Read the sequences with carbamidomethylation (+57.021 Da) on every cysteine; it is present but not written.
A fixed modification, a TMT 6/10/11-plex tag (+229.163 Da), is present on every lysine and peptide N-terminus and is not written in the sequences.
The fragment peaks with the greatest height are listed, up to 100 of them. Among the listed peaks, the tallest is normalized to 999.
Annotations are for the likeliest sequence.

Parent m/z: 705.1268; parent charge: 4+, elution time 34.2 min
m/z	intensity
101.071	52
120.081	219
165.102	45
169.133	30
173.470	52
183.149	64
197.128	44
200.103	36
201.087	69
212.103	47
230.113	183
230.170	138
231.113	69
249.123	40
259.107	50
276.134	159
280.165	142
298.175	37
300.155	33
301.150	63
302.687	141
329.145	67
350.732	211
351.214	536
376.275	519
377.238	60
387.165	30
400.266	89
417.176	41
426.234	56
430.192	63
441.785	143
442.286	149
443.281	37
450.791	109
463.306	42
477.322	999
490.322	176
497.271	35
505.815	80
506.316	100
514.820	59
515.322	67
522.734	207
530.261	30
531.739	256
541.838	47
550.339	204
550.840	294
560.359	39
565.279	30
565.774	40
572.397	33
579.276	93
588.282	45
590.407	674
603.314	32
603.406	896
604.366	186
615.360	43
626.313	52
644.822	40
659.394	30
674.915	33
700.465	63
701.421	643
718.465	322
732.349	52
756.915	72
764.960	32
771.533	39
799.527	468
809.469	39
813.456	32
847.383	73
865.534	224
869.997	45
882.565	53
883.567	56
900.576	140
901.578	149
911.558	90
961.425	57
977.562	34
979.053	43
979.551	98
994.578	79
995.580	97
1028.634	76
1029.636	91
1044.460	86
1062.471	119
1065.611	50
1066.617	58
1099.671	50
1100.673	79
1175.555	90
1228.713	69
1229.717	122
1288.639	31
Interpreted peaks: 120.081: immonium F | 230.170: cleaved tag | 300.155: internal LGE | 302.687: y3^2 | 351.214: y4^2 | 376.275: y1 | 443.281: b2 | 603.314: b3 | 604.366: y3 | 701.421: y4 | 732.349: b4 | 756.915: y12-17^2 | 813.456: y13-17^2 | 847.383: b5 | 869.997: y14-17^2 | 911.558: y6 | 961.425: b6 | 1044.460: b7-18 | 1062.471: b7 | 1175.555: b8 | 1288.639: b9
Top hit: VNCEDNTLLGEFTLAPIPPMK
P(correct): 0.99
PTMs: only the fixed ones | Chemical formula: C120[13C]8H207N27[15N]2O37S2 | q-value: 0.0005 | Protein match: Ribosome-associated molecular chaperone SSB1 (SSB1, G0SCU5) | Protein positions: 453-473 | Protein's organism: Chaetomium thermophilum

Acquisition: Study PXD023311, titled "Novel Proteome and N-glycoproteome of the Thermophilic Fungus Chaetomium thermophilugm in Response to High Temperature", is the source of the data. Taxon: Thermochaetoides thermophila. The sample: strain: CGMCC 3.17990; material: mycelium; medium: CCM medium; time: 3 days growth; temperature: 30, 50 and 55 °C mixed in one TMT set; fraction: 7. Digestion enzyme: trypsin. The spectra come from Q Exactive Plus, and fragmentation was by HCD.